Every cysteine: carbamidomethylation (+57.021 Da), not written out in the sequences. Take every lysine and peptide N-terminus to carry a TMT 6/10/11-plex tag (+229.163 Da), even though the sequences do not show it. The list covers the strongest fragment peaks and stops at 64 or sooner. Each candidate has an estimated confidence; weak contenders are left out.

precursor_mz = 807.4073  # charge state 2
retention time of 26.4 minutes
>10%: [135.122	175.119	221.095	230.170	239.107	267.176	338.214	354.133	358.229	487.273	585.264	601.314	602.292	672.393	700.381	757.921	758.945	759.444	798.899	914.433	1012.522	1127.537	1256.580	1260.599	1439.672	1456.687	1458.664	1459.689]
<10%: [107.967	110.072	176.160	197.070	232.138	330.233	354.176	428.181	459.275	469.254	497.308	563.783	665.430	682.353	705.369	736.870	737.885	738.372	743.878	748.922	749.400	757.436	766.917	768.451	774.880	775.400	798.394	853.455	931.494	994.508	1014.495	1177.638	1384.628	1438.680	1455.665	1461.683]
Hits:
  QENVPSQPSQDR [almost certain, 99%]
Precursor mass error: -0.5 ppm
Intensity explained: 42%
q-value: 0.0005
From protein: Guanine nucleotide exchange protein SMCR8 (Smcr8, Q3UMB5)
Organism: Mus musculus
Measured neutral mass: 1612.800 Da
Order taken from the database: P5-Q7, P8-D11
Peak assignments: 175.119 (y1), 230.170 (tag ion), 330.233 (a1), 358.229 (b1), 459.275 (a2), 469.254 (b2-H2O), 487.273 (b2), 585.264 (y5-NH3), 601.314 (b3), 602.292 (y5), 700.381 (b4), 798.394 (parent-H2O++), 798.899 (parent-NH3++), 914.433 (y8), 994.508 (b7-H2O), 1012.522 (b7), 1127.537 (y10), 1256.580 (y11), 1439.672 (b11)

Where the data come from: The origin of the sample is Mus musculus. Sample conditions: material: liver; extract: phosphopeptides (IMAC enrichment). Proteolysis was carried out with trypsin. Instrument used: Q Exactive Plus. Fragmentation used: HCD.